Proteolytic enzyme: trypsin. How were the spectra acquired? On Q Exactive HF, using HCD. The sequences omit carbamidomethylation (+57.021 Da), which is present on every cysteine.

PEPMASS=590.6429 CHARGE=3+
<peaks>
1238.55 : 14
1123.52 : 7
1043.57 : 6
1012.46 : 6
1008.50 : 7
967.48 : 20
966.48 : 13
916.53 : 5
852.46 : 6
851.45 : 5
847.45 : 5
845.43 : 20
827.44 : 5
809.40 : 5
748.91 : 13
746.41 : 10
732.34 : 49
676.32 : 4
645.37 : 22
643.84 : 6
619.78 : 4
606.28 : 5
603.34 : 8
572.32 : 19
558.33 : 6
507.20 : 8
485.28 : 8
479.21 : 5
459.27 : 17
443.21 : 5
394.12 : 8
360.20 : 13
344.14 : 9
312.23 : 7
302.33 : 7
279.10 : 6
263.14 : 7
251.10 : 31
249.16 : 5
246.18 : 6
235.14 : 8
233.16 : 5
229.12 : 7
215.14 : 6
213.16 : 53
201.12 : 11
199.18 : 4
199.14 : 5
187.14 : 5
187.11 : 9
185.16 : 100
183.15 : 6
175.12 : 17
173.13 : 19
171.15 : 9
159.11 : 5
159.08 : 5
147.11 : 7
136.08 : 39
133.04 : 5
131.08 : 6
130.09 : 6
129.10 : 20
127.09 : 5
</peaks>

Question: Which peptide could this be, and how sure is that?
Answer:
1) DYPLTHGDIISVVGQR | 99%

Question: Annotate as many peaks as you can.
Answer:
mz,ion
136.08,Y immonium
251.10,a(2)
645.37,y(6)
175.12,y(1)
459.27,y(4)
360.20,y(3)
746.41,y(14)++
279.10,b(2)
558.33,y(5)
1043.57,y(10)

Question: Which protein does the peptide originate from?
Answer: FHA domain family protein (QR46_0401, A0A132P0P4), residues 100 to 115.